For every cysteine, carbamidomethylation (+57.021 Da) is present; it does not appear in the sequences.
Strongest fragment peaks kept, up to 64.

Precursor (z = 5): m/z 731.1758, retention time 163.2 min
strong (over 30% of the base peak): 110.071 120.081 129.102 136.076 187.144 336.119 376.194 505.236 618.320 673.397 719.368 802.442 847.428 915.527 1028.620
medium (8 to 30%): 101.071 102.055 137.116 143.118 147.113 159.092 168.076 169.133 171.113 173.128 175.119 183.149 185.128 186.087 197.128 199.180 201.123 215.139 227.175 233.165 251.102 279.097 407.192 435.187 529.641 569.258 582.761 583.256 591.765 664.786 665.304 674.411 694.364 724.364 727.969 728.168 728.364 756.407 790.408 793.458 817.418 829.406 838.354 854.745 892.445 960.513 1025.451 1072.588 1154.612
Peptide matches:
* QGPGPSRDYSHYYTTIQDLRDKILGATIENSR	highly likely
Mods: none; Molecular formula: C158H247N47O53; Theoretical neutral mass: 3650.8077 Da; Matched intensity: 54%; Bond coverage: 12 of 31; Protein's organism: Homo sapiens; Residues whose order the peaks leave open: Q1-G2, P3-H11, T14-D18, L19-I23, N30-S31
Explained peaks: 175.119 y1, 376.194 y3, 505.236 y4, 618.320 y5, 719.368 y6, 790.408 y7, 847.428 y8, 960.513 y9, 793.458 y14++, 1072.588 y19++, 186.087 b2, 591.765 b11++, 168.076 b2-H2O, 582.761 b11-H2O++, 583.256 b11-NH3++, 664.786 b12-NH3++, 1025.451 b18-NH3++, 101.071 a1, 143.118 int. LG-CO, 171.113 int. LG, 187.144 int. TI-CO, 197.128 int. TI-H2O, 199.180 int. IL-CO, 215.139 int. TI, 227.175 int. IL, 251.102 int. YS, 279.097 int. DY, 102.055 imm. E, 110.071 imm. H, 136.076 imm. Y

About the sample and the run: Taxonomy: Homo sapiens. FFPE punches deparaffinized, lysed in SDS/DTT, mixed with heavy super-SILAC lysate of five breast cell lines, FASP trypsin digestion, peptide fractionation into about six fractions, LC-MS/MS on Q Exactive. Recorded for this sample: material: breast tumour tissue (FFPE) spiked with super-SILAC mix. The protease used was trypsin. The data were collected using HCD fragmentation.